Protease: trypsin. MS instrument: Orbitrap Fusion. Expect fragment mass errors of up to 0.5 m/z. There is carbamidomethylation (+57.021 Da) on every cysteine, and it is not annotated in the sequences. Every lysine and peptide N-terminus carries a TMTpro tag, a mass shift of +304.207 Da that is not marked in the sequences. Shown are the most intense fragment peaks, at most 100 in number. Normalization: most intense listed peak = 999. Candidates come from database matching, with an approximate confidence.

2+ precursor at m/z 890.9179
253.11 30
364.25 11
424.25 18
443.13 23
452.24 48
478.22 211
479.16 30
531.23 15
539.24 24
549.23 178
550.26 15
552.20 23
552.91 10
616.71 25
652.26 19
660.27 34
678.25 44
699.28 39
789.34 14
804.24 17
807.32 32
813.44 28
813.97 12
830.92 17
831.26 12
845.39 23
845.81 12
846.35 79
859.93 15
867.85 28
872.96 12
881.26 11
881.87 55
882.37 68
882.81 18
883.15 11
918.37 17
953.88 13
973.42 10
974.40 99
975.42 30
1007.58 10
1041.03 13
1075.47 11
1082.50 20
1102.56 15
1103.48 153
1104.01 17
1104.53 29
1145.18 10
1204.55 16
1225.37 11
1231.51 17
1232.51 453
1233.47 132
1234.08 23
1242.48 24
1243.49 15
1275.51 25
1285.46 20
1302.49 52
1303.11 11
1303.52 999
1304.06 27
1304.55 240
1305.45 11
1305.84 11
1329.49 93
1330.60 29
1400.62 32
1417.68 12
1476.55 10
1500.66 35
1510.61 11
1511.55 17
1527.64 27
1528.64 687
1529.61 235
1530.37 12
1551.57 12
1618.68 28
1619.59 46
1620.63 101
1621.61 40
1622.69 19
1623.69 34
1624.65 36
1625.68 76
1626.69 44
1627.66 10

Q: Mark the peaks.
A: 253.11 (y2), 478.22 (y4), 549.23 (y5), 678.25 (y6), 807.32 (y7), 1082.50 (y9), 1242.48 (y10), 1329.49 (y11), 452.24 (b1), 539.24 (b2), 699.28 (b3), 846.35 (b4), 974.40 (b5), 1103.48 (b6), 1232.51 (b7), 1303.52 (b8), 1400.62 (b9), 1528.64 (b10), 1625.68 (b11), 660.27 (y6-H2O), 1285.46 (b8-H2O), 1275.51 (a8), 1500.66 (a10), 881.87 (precursor-H2O 2+), 479.16 (y4 13C), 550.26 (y5 13C), 975.42 (b5 13C), 1233.47 (b7 13C), 1243.49 (y10 13C), 1330.60 (y11 13C), 1529.61 (b10 13C), 1626.69 (b11 13C)

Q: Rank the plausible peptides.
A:
1. FSCFQEEAPQPH - near certain

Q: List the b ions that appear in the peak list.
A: b1, b2, b3, b4, b5, b6, b7, b8, b9, b10 and b11.

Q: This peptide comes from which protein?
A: Extracellular matrix protein 1 (ECM1, A0A5K1UPK1), residues 294 to 305.

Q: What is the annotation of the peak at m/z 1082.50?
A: You are looking at y9 at m/z 1082.50, which corresponds to the last 9 residues (FQEEAPQPH), charge 1+.